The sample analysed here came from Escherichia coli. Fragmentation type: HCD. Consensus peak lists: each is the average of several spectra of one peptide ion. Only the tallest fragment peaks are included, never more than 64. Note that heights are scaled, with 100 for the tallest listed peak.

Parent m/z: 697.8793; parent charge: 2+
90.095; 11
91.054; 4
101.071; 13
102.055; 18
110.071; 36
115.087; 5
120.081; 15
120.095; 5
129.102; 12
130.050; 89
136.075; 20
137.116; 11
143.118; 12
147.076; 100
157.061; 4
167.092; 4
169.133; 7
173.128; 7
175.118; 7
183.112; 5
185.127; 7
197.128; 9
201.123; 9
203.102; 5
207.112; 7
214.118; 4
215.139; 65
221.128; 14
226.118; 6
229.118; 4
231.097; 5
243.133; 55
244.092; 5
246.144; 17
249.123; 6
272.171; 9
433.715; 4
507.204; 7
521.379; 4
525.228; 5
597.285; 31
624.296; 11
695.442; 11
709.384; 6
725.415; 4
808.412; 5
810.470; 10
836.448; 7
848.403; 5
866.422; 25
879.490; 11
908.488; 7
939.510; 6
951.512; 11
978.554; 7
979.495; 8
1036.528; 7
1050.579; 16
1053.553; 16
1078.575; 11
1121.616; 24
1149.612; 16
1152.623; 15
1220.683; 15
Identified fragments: y1 +Q 147.08, y2 +V 246.14, y6 695.44, y7 +D 810.47, y8 +E 939.51, y9 +N 1053.55, y10 +V 1152.62, b2 +LE 243.13, b7 866.42, b7(2+) 433.72, b9 +IV 1078.58, b10 +A 1149.61, y1-NH3 130.05, y2-NH3 229.12, y9-NH3 1036.53, a2 215.14, a9 1050.58, a10 1121.62, int. VN 214.12, int. NE 244.09, int. NEDR[Label:13C(6)15N(4)] 525.23, immonium Q 101.07, immonium E 102.06
Shortlist: {"LEVNEDR[Label:13C(6)15N(4)]IVAVQ": "secure, 99%"}
Molecular formula: C53[13C]6H101N13[15N]4O21
Explained intensity: 59%
Bonds covered: 9 of 11
Protein match: Chaperone protein ClpB (clpB, P63284)
Position in protein: 846-857